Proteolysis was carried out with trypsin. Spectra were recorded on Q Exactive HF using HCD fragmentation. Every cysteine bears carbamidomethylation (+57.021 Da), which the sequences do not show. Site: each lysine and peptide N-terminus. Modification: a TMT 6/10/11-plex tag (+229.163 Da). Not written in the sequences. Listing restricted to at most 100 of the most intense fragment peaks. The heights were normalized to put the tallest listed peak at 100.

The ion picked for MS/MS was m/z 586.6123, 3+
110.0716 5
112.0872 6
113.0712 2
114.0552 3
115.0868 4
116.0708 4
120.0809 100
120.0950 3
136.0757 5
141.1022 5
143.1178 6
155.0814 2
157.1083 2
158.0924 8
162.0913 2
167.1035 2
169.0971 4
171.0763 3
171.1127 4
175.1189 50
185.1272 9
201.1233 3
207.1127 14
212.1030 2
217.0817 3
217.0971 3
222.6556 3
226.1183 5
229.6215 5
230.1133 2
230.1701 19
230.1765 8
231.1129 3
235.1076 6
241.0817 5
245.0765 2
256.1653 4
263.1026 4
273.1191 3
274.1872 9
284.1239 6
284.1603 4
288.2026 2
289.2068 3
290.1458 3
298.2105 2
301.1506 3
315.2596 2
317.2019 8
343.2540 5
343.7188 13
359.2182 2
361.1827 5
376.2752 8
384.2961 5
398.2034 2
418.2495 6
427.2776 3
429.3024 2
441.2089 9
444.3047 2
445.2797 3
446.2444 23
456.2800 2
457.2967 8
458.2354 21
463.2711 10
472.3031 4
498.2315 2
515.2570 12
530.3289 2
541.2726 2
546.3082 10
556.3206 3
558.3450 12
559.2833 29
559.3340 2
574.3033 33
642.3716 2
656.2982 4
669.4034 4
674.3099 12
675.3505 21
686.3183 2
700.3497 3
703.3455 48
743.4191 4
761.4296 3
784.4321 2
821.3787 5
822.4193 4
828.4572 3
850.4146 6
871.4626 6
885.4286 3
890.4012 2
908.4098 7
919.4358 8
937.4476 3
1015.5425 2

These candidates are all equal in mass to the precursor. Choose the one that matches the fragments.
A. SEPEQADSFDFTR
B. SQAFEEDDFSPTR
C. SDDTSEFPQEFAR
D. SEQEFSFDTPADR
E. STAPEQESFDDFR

Answer: D
Matched b and y ions: 3 for A, 2 for B, 2 for C, 15 for D and 3 for E.

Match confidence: very strong
Peak assignments:
m/z 112.09: R-NH3 immonium
m/z 120.08: F immonium
m/z 141.10: internal PA-CO
m/z 157.11: y1-H2O
m/z 158.09: y1-NH3
m/z 169.10: internal PA
m/z 175.12: y1
m/z 207.11: internal FS-CO
m/z 217.08: internal DT
m/z 217.10: internal FS-H2O
m/z 229.62: y4^2
m/z 230.17: tag ion
m/z 235.11: internal FS
m/z 263.10: internal FD
m/z 273.12: y2-NH3
m/z 284.12: internal PAD
m/z 289.21: a1
m/z 290.15: y2
m/z 317.20: b1
m/z 361.18: y3
m/z 418.25: a2
m/z 441.21: y4-NH3
m/z 446.24: b2
m/z 458.24: y4
m/z 541.27: y5-H2O
m/z 546.31: a3
m/z 559.28: y5
m/z 574.30: b3
m/z 656.30: y6-H2O
m/z 674.31: y6
m/z 675.35: a4
m/z 686.32: b4-NH3
m/z 703.35: b4
m/z 821.38: y7
m/z 822.42: a5
m/z 850.41: b5
m/z 890.40: y8-H2O
m/z 908.41: y8
m/z 919.44: b6-H2O
m/z 937.45: b6